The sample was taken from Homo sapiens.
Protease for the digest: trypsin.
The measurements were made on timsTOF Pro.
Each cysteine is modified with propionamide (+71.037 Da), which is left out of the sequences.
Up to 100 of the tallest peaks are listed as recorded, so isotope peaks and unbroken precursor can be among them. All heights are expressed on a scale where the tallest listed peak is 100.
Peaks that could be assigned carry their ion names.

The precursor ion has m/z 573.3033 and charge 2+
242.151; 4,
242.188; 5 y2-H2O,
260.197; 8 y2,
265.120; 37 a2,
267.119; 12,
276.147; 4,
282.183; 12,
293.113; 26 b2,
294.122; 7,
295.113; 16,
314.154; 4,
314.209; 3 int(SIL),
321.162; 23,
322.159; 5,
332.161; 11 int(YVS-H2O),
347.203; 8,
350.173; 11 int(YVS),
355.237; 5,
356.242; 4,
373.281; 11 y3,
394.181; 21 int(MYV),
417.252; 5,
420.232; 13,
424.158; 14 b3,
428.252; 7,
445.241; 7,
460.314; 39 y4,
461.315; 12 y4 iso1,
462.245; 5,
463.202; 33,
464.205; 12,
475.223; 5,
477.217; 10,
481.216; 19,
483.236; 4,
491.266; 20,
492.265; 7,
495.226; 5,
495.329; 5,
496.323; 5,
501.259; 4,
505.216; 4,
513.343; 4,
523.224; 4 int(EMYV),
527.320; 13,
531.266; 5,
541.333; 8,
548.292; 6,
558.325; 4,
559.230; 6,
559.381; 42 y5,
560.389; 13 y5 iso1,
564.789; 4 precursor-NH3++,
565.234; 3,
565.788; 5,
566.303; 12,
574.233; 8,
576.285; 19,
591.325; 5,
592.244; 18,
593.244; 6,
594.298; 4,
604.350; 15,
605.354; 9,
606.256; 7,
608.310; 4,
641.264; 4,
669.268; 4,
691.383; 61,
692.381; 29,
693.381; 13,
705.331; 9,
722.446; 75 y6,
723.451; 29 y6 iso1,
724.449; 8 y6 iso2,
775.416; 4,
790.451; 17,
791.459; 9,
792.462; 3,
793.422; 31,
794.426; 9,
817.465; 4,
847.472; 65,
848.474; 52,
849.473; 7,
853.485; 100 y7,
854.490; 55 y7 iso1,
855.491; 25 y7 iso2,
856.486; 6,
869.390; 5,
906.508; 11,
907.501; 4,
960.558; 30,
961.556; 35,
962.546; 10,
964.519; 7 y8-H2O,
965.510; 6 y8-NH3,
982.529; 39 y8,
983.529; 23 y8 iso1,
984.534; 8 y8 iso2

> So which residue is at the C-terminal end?
Lysine (K).

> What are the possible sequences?
#1 YEMYVSILK | near certain, 99%

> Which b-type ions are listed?
b2 and b3.

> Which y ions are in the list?
y2, y3, y4, y5, y6, y7 and y8.

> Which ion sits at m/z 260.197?
The ion y2 accounts for m/z 260.197: the last 2 residues (LK), charge 1+.

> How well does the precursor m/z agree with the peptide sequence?
Theoretical m/z = 573.2992, thus error = +7.2 ppm.